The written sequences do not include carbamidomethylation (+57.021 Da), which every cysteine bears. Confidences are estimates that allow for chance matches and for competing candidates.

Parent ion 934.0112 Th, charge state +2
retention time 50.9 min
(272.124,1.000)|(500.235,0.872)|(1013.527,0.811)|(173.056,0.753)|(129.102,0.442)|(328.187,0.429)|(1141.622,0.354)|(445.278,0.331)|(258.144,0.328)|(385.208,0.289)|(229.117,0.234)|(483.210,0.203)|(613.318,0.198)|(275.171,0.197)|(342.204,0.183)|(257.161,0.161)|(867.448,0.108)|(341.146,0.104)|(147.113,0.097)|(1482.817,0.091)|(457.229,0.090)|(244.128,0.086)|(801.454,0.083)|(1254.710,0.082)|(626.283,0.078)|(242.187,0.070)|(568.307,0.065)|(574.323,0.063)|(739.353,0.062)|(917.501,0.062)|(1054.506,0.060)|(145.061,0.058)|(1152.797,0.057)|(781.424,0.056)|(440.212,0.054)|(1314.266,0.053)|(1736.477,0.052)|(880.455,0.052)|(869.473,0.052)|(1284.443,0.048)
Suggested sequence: [Carbamyl]-EVIDLLKPDQVEGIQK (confidence 99%)
PTMs: carbamylation on the N-terminus
Elemental formula: C82H139N21O28
Mass error: -1.1 ppm
Intensity explained: 88%
Bonds covered: 12 of 15
Protein match: Kinectin (KTN1, Q86UP2)
Residues: 250-265
Species: Homo sapiens
Order not shown by the fragments: P8-D9, Q10-V11, G13-I14
Peak labels:
- 129.10: y1-H2O
- 145.06: a1
- 147.11: y1
- 173.06: b1
- 229.12: internal-ID
- 242.19: internal-LK
- 244.13: a2
- 257.16: y2-H2O
- 258.14: y2-NH3
- 272.12: b2
- 275.17: y2
- 328.19: internal-VID
- 341.15: internal-PDQ
- 342.20: internal-IDL
- 385.21: b3
- 440.21: internal-PDQV
- 445.28: y4
- 500.24: b4
- 574.32: y5
- 613.32: b5
- 626.28: internal-PDQVEG
- 801.45: y7
- 1013.53: y9
- 1141.62: y10
- 1254.71: y11
- 1482.82: y13

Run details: Origin (species): Homo sapiens. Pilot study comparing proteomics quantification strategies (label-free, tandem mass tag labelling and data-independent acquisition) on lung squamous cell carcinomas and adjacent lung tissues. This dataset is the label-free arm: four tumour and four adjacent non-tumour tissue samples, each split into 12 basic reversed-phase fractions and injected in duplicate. Enzymatic digestion was performed using trypsin. Fragmentation method: HCD.